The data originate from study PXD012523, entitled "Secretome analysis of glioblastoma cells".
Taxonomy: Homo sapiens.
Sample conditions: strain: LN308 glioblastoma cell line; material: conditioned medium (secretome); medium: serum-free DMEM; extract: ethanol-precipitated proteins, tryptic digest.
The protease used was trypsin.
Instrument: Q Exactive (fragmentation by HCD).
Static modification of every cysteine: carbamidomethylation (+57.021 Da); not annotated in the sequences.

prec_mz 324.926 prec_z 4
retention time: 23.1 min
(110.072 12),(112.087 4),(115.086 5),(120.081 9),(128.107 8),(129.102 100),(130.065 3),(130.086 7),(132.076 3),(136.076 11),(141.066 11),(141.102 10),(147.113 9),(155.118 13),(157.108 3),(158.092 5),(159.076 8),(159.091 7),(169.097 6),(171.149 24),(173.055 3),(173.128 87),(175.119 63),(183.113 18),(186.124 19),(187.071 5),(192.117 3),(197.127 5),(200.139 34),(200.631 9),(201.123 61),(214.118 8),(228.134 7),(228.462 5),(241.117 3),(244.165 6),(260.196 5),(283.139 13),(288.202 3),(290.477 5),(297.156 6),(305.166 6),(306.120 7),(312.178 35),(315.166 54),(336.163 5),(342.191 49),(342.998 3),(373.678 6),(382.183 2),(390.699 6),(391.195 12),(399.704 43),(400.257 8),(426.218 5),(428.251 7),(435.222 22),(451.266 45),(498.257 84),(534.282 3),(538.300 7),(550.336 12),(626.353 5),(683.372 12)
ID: TVNIADGKWHR, firm
Calculated mass: 1295.6735 Da
Explained intensity: 65%
Cleavages seen: 9 of 10
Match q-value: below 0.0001
Protein: Collagen alpha-1(XI) chain (COL11A1, P12107)
Position in protein: 156-166
Peak assignments: 175.119: y1, 312.178: y2, 498.257: y3, 626.353: y4, 683.372: y5, 342.191: y5++, 228.462: y5+++, 399.704: y6++, 435.222: y7++, 201.123: b2, 315.166: b3, 428.251: b4, 157.108: y1-H2O, 158.092: y1-NH3, 241.117: y3-NH3++, 305.166: y4-NH3++, 390.699: y6-H2O++, 426.218: y7-H2O++, 183.113: b2-H2O, 297.156: b3-H2O, 173.128: a2, 400.257: a4, 159.076: internal-AD-CO, 173.055: internal-DG, 186.124: internal-GK, 187.071: internal-AD, 200.139: internal-NI-CO, 214.118: internal-VN, 228.134: internal-NI, 110.072: immonium H, 112.087: immonium R-NH3, 159.091: immonium W